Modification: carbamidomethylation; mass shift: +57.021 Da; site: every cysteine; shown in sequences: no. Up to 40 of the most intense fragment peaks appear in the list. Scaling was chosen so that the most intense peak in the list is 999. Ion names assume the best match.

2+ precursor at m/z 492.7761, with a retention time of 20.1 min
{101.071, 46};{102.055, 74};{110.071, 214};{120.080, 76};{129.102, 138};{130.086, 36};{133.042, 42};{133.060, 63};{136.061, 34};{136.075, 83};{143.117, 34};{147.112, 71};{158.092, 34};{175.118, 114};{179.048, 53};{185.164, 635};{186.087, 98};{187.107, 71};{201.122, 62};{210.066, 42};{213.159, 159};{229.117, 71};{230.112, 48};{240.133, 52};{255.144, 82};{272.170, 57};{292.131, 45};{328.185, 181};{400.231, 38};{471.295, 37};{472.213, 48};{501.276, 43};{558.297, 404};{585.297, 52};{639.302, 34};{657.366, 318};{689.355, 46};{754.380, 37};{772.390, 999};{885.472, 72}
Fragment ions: {"175.118": "y1", "272.170": "y2", "400.231": "y3", "501.276": "y4", "558.297": "y5", "657.366": "y6", "772.390": "y7", "885.472": "y8", "213.159": "b2", "328.185": "b3", "158.092": "y1-17", "255.144": "y2-17", "754.380": "y7-18", "185.164": "a2", "201.122": "ID-28 internal", "229.117": "ID internal", "230.112": "TQ internal", "101.071": "immonium Q"}
Candidate: VIDVGTQPR (near certain)
Molecular formula: C42H73N13O14
Calculated mass: 983.5400 Da
Mass error: -2.4 ppm
Cleavages seen: 8 of 8
Protein match: Methanethiol oxidase (LOC116301526, A0A6P8IIG1)
Measured neutral mass: 983.538 Da
Order not shown by the fragments: none

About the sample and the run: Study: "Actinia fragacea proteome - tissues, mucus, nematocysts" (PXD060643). The sample was obtained from Actinia fragacea. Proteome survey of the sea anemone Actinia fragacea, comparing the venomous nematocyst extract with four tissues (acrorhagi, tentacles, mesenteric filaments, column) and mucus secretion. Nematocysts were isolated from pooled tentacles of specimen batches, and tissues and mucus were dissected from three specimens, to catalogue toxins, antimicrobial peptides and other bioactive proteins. Conditions of this sample: extract: SDT buffer protein extract, trypsin digest. Digestion protease: trypsin. Spectra from Q Exactive HF, fragmentation method HCD.